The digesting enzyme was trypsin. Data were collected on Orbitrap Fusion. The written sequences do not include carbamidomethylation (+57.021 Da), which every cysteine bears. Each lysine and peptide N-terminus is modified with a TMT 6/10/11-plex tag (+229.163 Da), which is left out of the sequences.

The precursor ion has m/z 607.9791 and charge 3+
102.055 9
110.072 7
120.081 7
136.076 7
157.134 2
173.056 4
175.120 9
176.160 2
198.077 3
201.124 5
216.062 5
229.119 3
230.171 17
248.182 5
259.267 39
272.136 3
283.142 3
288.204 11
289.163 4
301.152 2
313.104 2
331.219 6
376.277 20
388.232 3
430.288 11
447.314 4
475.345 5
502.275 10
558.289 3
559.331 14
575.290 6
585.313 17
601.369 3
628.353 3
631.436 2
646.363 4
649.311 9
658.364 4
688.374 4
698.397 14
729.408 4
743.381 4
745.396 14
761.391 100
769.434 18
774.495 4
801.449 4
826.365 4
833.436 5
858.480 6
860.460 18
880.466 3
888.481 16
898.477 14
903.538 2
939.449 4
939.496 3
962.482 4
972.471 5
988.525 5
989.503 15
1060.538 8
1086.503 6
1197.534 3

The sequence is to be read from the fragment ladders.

In neutral form, the 3+ precursor at m/z 607.9791 has a mass of 1820.915 Da.

For the y series, read from the C-terminus and start from water plus a proton (19.018):
y1 175.120: +156.102 = R
y2 289.163: +114.043 = N
y3 388.232: +99.069 = V
y4 502.275: +114.043 = N
y5 649.311: +147.036 = M(+15.99)
y7 833.436: +184.125 = a gap that fits A + L/I (order open)
y8 962.482: +129.046 = E
Interval from the last y ion to the full peptide (MH+): 859.44 = a stretch that the mass alone does not identify

b series, read from the N-terminus, beginning at a proton (1.007):
b1 331.219: +330.212 = T with the terminal +229.16
b2 430.288: +99.069 = V
b3 559.331: +129.043 = E
b4 646.363: +87.032 = S
b5 761.391: +115.028 = D
b6 860.460: +99.069 = V
b7 989.503: +129.043 = E
b8 1060.538: +71.035 = A

Between the cleavages of b 1060.538 and y 649.311, by the precursor mass: 113.08 = L/I

The peptide matched here is TVESDVEALM[Oxidation]NVNR; its mass is calculated as 1820.914 Da. Telling L from I takes more than these masses.

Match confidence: 0.99
Annotated peaks: {"761.391": "b(5)+", "860.460": "b(6)+", "769.434": "y(7)-CH4SO+", "585.313": "y(5)-CH4SO+", "230.171": "whole tag", "989.503": "b(7)+", "698.397": "y(6)-CH4SO+", "898.477": "y(8)-CH4SO+", "559.331": "b(3)+", "430.288": "b(2)+", "502.275": "y(4)+", "175.120": "y(1)+", "102.055": "Imm-E", "649.311": "y(5)+", "1060.538": "b(8)+", "331.219": "b(1)+", "201.124": "int. VE-CO", "833.436": "y(7)+", "646.363": "b(4)+", "743.381": "b(5)-H2O+", "289.163": "y(2)+", "962.482": "y(8)+", "628.353": "b(4)-H2O+", "229.119": "int. VE", "388.232": "y(3)+", "272.136": "y(2)-NH3+"}